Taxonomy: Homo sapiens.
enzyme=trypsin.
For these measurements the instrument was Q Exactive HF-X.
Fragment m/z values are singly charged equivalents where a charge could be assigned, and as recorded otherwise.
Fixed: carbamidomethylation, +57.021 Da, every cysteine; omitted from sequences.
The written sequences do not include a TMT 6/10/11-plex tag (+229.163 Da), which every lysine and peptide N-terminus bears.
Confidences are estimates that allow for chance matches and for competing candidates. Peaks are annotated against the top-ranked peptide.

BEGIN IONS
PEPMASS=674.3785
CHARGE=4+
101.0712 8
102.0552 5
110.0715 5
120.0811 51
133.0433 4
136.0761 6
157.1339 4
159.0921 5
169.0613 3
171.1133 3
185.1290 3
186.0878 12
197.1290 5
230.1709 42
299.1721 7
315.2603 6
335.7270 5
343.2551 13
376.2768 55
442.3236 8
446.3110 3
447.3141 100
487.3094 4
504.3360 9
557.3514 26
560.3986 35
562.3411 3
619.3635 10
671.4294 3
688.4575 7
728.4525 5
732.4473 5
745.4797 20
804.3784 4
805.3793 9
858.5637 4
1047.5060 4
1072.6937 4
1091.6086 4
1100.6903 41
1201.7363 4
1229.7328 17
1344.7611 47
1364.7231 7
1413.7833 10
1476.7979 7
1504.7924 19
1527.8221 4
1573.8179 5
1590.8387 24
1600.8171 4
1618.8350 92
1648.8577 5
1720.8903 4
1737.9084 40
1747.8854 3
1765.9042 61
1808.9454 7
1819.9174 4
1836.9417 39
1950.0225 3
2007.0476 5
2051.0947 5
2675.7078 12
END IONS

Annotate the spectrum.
{"y1 +K": 376.2768, "y2 +A": 447.3141, "y3 +L": 560.3986, "y4 +Q": 688.4575, "y5 +G": 745.4797, "y6 +L": 858.5637, "b1 +I": 343.2551, "b2 +V": 442.3236, "b3 +D": 557.3514, "b5 +WK": 1100.6903, "b6 +E": 1229.7328, "b7 +D": 1344.7611, "b8 +C": 1504.7924, "b9 +N": 1618.8350, "b10 +F": 1765.9042, "b11 +A": 1836.9417, "b12 +L": 1950.0225, "b13 +G": 2007.0476, "y4-NH3": 671.4294, "y5-NH3": 728.4525, "b9-H2O": 1600.8171, "b10-H2O": 1747.8854, "b11-NH3": 1819.9174, "a1": 315.2603, "a5": 1072.6937, "a6": 1201.7363, "a8": 1476.7979, "a9": 1590.8387, "a10": 1737.9084, "a11": 1808.9454, "internal AL-CO": 157.1339, "internal LG": 171.1133, "internal AL": 185.1290, "internal GQ": 186.0878, "internal LGQ": 299.1721, "internal KE": 487.3094, "imm(Q)": 101.0712, "imm(E)": 102.0552, "imm(F)": 120.0811, "imm(C(cam))": 133.0433, "imm(W)": 159.0921, "tag ion": 230.1709}

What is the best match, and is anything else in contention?
IVDWKEDCNFALGQLAK (confidence 99%)

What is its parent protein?
DIS3-like exonuclease 2 (DIS3L2, Q8IYB7), residues 305 to 321.